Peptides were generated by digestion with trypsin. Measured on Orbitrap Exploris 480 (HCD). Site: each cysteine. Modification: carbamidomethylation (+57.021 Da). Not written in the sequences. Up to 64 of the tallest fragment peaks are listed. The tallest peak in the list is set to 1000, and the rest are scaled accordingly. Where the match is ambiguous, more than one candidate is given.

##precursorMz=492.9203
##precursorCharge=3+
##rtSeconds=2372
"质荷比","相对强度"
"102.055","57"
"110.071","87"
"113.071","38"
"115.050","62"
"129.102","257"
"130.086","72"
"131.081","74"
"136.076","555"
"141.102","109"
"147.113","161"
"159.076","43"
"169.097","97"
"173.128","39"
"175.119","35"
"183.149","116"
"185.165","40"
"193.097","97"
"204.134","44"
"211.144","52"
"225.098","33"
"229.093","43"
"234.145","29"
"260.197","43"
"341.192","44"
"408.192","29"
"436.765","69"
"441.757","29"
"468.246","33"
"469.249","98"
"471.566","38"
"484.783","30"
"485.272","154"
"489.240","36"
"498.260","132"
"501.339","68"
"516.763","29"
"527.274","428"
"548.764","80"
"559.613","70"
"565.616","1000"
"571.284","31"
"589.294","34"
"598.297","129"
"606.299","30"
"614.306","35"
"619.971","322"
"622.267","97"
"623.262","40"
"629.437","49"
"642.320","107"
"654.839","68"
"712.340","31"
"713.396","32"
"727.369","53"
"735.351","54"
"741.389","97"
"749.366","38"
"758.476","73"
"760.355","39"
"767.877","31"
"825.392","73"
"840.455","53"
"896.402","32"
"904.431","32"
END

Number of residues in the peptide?
The peptide has 14 residues.

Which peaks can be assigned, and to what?
129.102: y1-H2O
147.113: y1
598.297: y11 2+
141.102: a2
469.249: y13 3+
169.097: b2
110.071: imm H
548.764: y10 2+
130.086: y1-NH3
654.839: y12 2+
341.192: y3
204.134: y2
749.366: y7
589.294: y11-H2O 2+
896.402: y8
516.763: y10-CH4SO 2+

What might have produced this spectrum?
APIVTVM(ox)GHVDHGK [good]